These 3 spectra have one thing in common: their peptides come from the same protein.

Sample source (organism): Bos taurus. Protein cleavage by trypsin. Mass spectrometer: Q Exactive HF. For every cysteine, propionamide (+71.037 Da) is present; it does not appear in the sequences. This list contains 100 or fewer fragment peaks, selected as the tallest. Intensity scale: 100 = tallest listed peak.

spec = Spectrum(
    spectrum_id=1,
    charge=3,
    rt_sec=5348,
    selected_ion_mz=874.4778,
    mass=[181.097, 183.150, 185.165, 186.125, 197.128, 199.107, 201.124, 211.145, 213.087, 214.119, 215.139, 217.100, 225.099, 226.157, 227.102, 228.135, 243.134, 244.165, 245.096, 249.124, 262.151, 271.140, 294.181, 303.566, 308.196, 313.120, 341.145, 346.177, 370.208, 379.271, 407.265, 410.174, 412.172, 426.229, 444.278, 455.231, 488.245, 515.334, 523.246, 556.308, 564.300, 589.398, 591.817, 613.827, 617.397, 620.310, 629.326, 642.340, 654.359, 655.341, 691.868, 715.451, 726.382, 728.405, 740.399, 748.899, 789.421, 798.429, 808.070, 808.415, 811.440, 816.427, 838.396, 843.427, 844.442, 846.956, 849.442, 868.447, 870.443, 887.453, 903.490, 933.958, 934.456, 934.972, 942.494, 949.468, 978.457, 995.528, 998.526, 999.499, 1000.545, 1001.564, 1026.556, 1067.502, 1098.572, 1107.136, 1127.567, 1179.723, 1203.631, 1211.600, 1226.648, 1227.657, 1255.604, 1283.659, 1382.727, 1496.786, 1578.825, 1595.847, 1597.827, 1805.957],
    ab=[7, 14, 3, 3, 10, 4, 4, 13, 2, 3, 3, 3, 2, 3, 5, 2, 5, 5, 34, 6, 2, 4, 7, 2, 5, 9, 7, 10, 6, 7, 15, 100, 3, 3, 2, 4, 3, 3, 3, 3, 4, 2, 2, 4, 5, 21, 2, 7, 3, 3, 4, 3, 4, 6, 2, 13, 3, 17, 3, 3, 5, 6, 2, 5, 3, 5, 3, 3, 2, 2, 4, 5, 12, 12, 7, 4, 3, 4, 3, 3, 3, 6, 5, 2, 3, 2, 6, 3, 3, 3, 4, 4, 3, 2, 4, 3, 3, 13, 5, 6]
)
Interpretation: KYSHLVDVGQVGVNVPIPVPLPM[Oxidation]F (0.99)
Ion assignments: 181.097 = b3-H2O++ | 183.150 = int. PI-CO | 197.128 = int. VP | 211.145 = int. PI | 214.119 = int. VN | 217.100 = int. PM[Oxidation]-CO | 225.099 = int. SH | 228.135 = int. QV | 245.096 = int. PM[Oxidation] | 249.124 = y2-CH4SO | 271.140 = int. GVN | 294.181 = int. PVP | 308.196 = int. PIP | 313.120 = y2 | 346.177 = y3-CH4SO | 370.208 = int. VGVN | 407.265 = int. VPIP | 410.174 = y3 | 455.231 = int. PLPM[Oxidation] | 556.308 = y5-CH4SO | 564.300 = b10++ | 613.827 = b11++ | 617.397 = int. PIPVPL | 620.310 = y5 | 642.340 = b12++ | 691.868 = b13++ | 728.405 = b6 | 748.899 = b14++ | 789.421 = b15-H2O++ | 798.429 = b15++ | 816.427 = y7 | 843.427 = b7 | 846.956 = b16++ | 903.490 = b17++ | 942.494 = b8 | 1001.564 = b19++ | 1026.556 = y9 | 1127.567 = b10 | 1226.648 = b11 | 1227.657 = b11 13C | 1283.659 = b12 | 1382.727 = b13 | 1496.786 = b14 | 1578.825 = b15-NH3 | 1595.847 = b15 | 1805.957 = b17

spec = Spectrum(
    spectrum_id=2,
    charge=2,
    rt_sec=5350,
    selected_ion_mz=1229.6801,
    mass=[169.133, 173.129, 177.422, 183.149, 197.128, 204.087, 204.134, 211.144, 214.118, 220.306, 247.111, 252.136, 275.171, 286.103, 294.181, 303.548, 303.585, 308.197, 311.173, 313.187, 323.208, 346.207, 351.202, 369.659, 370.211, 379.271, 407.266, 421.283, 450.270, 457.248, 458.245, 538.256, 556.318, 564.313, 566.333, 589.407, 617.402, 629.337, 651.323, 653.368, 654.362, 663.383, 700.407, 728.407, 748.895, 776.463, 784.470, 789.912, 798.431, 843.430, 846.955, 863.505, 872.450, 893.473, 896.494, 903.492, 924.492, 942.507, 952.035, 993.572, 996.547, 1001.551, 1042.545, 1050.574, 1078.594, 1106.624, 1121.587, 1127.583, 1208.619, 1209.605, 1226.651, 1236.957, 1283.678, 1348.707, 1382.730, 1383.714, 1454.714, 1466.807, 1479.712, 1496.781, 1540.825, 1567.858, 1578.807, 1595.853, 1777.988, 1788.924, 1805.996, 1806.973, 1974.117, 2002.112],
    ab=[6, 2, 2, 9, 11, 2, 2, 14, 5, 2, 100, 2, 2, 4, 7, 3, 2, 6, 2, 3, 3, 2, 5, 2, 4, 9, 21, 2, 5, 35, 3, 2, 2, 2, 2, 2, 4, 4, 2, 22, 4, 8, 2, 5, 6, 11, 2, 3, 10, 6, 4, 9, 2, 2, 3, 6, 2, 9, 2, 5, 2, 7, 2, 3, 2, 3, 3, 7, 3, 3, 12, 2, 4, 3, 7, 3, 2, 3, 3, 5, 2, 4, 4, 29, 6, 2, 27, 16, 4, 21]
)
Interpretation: KYSHLVDVGQVGVNVPIPVPLPM (0.99)
Ion assignments: 169.133 = int. VP-CO | 183.149 = int. PI-CO | 197.128 = int. VP | 211.144 = int. PI | 214.118 = int. VN | 247.111 = y2 | 294.181 = int. PVP | 308.197 = int. PIP | 311.173 = int. NVP | 313.187 = int. VNV | 351.202 = a3 | 370.211 = int. VGVN | 407.266 = int. VPIP | 457.248 = y4 | 556.318 = y5 | 617.402 = int. PIPVPL | 629.337 = b5 | 653.368 = y6 | 728.407 = b6 | 748.895 = b14++ | 789.912 = b15-NH3++ | 798.431 = b15++ | 843.430 = b7 | 846.955 = b16++ | 863.505 = y8 | 903.492 = b17++ | 924.492 = b8-H2O | 942.507 = b8 | 952.035 = b18++ | 1001.551 = b19++ | 1106.624 = b21++ | 1127.583 = b10 | 1226.651 = b11 | 1283.678 = b12 | 1382.730 = b13 | 1496.781 = b14 | 1567.858 = a15 | 1578.807 = b15-NH3 | 1595.853 = b15 | 1777.988 = a17 | 1805.996 = b17 | 1974.117 = a19 | 2002.112 = b19

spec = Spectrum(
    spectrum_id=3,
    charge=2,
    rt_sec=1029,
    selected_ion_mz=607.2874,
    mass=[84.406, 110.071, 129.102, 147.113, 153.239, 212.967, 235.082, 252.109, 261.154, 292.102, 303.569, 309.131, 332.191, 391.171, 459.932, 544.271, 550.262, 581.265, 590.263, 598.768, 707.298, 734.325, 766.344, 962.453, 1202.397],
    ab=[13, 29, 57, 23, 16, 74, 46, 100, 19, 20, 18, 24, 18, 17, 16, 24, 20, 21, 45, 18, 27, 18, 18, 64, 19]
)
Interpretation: NHGVVM[Dioxidation]PDANK (0.90)
Ion assignments: 110.071 = Imm-H | 129.102 = y1-H2O | 147.113 = y1 | 235.082 = b2-NH3 | 252.109 = b2 | 261.154 = y2 | 292.102 = b3-NH3 | 309.131 = b3 | 332.191 = y3 | 391.171 = b4-NH3 | 544.271 = y5 | 550.262 = y10++ | 598.768 = prec-NH3++ | 707.298 = y6 | 962.453 = y9

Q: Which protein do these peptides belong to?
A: Methylmalonate-semialdehyde/malonate-semialdehyde dehydrogenase [acylating], mitochondrial (ALDH6A1, Q07536).

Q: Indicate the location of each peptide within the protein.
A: NHGVVMPDANK (290-300), KYSHLVDVGQVGVNVPIPVPLPM (461-483), KYSHLVDVGQVGVNVPIPVPLPMF (461-484).

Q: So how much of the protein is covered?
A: 7% of the sequence (35 out of 537 residues).